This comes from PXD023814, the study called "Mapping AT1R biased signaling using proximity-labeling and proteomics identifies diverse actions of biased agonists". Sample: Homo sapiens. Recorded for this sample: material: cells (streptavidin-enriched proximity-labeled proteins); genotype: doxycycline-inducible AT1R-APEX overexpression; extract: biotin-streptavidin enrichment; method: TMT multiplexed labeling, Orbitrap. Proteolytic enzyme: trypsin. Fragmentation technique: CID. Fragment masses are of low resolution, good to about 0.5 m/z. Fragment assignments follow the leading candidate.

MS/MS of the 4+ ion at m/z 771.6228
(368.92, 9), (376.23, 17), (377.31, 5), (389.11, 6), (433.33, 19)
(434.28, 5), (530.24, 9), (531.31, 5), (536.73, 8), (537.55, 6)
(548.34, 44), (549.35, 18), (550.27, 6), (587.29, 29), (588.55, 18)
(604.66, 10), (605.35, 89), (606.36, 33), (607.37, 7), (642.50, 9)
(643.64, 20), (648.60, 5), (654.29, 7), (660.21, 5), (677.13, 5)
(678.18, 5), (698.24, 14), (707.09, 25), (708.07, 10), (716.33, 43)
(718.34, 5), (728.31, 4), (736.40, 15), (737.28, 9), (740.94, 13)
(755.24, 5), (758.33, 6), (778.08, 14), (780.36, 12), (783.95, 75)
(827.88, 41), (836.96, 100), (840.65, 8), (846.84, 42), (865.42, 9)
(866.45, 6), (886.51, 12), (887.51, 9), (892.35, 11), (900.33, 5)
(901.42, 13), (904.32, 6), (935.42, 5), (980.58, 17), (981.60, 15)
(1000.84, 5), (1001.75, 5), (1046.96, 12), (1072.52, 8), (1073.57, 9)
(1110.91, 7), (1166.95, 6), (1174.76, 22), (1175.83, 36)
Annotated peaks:
376.23 y1
433.33 y2
548.34 y3
605.35 y4
736.40 y5
368.92 y5^2
865.42 y6
758.33 b5
886.51 b6
1072.52 b7
780.36 b11^2
980.58 b14^2
1174.76 b17^2
718.34 y5-H2O
530.24 b3 or y3-H2O
587.29 y4-H2O or b8^2
377.31 y1 M+1
434.28 y2 M+1
549.35 y3 M+1
606.36 y4 M+1
737.28 y5 M+1
866.45 y6 M+1
Proposed peptide: (tmt)-SVNLDQWTQEQIQC(cam)MQEMGN(deam)GK(tmt) 95%
Theoretical neutral mass: 3082.4564 Da; Cleavages seen: 11 of 21; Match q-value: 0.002; Measured neutral mass: 3082.462 Da; Residues whose order the peaks leave open: S1-D5, T8-Q11, I12-C14, M15-Q16